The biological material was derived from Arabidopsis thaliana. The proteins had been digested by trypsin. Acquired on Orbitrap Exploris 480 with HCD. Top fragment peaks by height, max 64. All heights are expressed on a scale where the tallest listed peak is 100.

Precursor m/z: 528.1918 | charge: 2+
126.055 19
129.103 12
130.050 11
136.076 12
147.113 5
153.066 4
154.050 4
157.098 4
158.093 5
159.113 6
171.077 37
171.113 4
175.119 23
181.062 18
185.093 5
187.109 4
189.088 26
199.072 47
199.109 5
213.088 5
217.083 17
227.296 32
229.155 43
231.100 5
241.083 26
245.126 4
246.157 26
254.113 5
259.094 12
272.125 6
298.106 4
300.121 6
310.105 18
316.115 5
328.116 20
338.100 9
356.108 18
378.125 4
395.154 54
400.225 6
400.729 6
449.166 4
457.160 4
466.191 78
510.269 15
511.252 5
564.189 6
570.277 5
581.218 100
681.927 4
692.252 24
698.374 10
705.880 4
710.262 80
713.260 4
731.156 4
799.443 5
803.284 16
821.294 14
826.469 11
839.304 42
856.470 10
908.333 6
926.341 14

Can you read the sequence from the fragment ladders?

Precursor m/z 528.1918, charge 2+, neutral mass 1054.369 Da.

y series from the C-terminal end, starting value H2O + H+ (19.018):
y1 175.119: +156.101 = R
y2 246.157: +71.038 = A
y3 395.154: +148.997 = C(+45.99)
y4 466.191: +71.037 = A
y5 581.218: +115.027 = D
y6 710.262: +129.044 = E
y7 839.304: +129.042 = E
y8 926.341: +87.037 = S
Step from the last y ion to MH+: 129.04 = E

Matched peptide: ESEEDAC(mmts)AR. Calculated mass: 1054.370 Da.

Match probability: 99%
Fragment matches:
ion	m/z
y1	175.119
y2	246.157
y3	395.154
y4	466.191
y5	581.218
y6	710.262
y7	839.304
y8	926.341
b2	217.083
y1-NH3	158.093
y3-NH3	378.125
y4-NH3	449.166
y5-NH3	564.189
y6-H2O	692.252
y7-H2O	821.294
y8-H2O	908.333
b2-H2O	199.072
b3-H2O	328.116
b4-H2O	457.160
a2	189.088
internal EE-CO	231.100
internal EE-H2O	241.083
internal EE	259.094
internal EDA-H2O	298.106
internal EDA	316.115